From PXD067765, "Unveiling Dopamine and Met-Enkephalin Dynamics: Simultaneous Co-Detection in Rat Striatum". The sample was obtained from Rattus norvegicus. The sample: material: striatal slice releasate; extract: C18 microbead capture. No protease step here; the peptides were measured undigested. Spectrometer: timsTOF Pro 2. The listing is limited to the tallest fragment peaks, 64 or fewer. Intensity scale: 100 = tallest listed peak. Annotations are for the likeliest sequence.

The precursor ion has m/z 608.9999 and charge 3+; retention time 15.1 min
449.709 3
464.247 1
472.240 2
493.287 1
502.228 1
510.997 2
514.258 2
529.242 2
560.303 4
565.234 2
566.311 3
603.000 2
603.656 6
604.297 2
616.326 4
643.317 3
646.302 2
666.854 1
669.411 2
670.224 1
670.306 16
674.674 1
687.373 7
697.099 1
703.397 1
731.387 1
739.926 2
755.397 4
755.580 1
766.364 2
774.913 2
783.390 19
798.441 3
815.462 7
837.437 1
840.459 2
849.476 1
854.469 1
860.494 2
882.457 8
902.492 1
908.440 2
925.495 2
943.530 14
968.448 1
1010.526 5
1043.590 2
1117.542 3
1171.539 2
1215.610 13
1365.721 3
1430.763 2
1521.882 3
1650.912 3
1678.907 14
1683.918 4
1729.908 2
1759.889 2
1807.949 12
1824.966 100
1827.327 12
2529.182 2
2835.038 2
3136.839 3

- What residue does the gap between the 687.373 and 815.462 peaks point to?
  The spacing of 128.089 matches lysine (K), whose residue mass is 128.095.

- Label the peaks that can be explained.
  y5 = 616.33; y6 +A = 687.37; y7 +K = 815.46; y8 +Q = 943.53; y14 = 1683.92; b5 = 670.31; b6 +L = 783.39; b7 +V = 882.46; b8 +Q = 1010.53; b11 +KAR = 1365.72; b12 2+ +L = 739.93; b14 +AE = 1678.91; y7-NH3 = 798.44; y8-H2O = 925.50; b6-NH3 = 766.36; b12-NH3 2+ = 731.39; a6 = 755.40; a7 = 854.47; a14 = 1650.91; precursor-H2O 3+ = 603.00; precursor = 1824.97

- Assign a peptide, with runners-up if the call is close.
  (+42.01)-VDREQLVQKARLAEQ (confidence 99%)